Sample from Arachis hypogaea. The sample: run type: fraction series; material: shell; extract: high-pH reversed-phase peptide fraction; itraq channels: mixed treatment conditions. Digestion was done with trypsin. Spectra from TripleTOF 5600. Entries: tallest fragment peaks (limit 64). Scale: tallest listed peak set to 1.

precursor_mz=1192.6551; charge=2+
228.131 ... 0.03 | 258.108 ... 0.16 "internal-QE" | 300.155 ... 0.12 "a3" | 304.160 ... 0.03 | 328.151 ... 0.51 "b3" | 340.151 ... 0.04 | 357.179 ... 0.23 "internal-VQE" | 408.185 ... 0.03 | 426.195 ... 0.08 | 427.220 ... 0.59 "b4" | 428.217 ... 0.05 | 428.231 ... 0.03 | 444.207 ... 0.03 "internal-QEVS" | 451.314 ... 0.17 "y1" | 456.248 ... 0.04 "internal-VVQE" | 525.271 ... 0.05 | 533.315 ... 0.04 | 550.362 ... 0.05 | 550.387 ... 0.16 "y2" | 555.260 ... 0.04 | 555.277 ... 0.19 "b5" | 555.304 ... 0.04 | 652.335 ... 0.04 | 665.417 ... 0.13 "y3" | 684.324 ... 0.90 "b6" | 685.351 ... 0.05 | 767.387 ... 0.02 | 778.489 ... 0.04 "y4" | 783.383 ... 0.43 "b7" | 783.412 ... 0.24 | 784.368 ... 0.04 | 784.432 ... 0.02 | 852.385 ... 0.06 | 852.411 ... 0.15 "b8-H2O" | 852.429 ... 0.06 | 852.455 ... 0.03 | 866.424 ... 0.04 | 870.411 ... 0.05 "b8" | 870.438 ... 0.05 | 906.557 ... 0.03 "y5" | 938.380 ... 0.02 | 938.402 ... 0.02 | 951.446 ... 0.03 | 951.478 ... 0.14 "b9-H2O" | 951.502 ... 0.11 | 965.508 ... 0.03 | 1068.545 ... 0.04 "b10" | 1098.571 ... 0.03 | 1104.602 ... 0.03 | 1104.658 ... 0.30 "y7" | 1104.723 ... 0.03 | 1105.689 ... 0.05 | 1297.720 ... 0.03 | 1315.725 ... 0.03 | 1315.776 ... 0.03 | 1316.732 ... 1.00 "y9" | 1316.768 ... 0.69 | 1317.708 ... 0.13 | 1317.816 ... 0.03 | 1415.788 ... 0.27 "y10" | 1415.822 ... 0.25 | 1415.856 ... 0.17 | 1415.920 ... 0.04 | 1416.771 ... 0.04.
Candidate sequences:
1. [+42.0106]-ADVVQEVSVVPDPTQIDVK[+304.2054] - secure, 99%
Molecular formula: C98[13C]7H174N25[15N]O36; Theoretical neutral mass: 2383.2789 Da; Precursor mass error: +7.0 ppm; Share of listed intensity explained: 66%; Backbone bonds with an ion: 14 of 18; Taxon: Arachis hypogaea; Neutral mass: 2383.296 Da